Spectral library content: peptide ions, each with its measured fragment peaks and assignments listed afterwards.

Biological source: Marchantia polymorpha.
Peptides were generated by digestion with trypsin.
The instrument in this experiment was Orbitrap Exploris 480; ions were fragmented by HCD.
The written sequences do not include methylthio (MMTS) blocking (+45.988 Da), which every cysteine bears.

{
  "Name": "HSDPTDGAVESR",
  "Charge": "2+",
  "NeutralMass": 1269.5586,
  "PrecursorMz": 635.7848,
  "msms": {"125.946": 1,"138.066": 3,"152.081": 2,"156.076": 2,"171.112": [1, "internal-AV"],"175.119": [6, "y1"],"179.092": 4,"180.077": 4,"195.087": 3,"197.103": [8, "a2"],"207.087": [2, "b2-H2O"],"225.084": 2,"225.098": [37, "b2"],"245.124": [2, "y2-NH3"],"260.114": 1,"262.150": [18, "y2"],"292.103": 16,"304.103": 2,"310.114": 1,"314.133": [2, "internal-DPT"],"322.114": [12, "b3-H2O"],"340.099": 2,"340.124": [26, "b3"],"391.193": [2, "y3"],"442.192": [1, "internal-PTDGA"],"466.225": [3, "y9^2"],"561.295": [2, "y5"],"571.316": 2,"611.770": 1,"617.770": 2,"618.319": [34, "y6"],"626.780": [18, "p-H2O^2"],"653.251": [5, "b6"],"656.284": 1,"733.348": [6, "y7"],"781.308": [2, "b8"],"834.391": [5, "y8"],"880.378": [1, "b9"],"887.420": 3,"913.433": [5, "y9-H2O"],"931.446": [100, "y9"],"931.571": 2,"1009.420": [2, "b10"],"1028.467": [1, "y10-H2O"],"1046.473": [19, "y10"],"1115.497": [2, "y11-H2O"],"1133.346": 1,"1133.505": [28, "y11"],"1143.490": 6}
}
Estimated confidence: 99%

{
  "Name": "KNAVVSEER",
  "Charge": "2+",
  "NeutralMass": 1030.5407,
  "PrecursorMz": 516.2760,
  "msms": {"129.102": 95,"147.112": 20,"175.119": [26, "y1"],"218.148": 14,"226.119": [16, "b2-NH3"],"304.161": [30, "y2"],"322.631": 12,"345.865": 14,"379.674": 12,"399.229": 26,"428.180": 12,"431.227": 21,"435.718": 11,"520.235": [13, "y4"],"563.371": 13,"619.302": [53, "y5"],"718.373": [26, "y6"],"762.335": 13,"789.411": [60, "y7"],"895.001": 13,"903.450": [100, "y8"],"914.421": 25,"917.251": 11}
}
Estimated confidence: 99%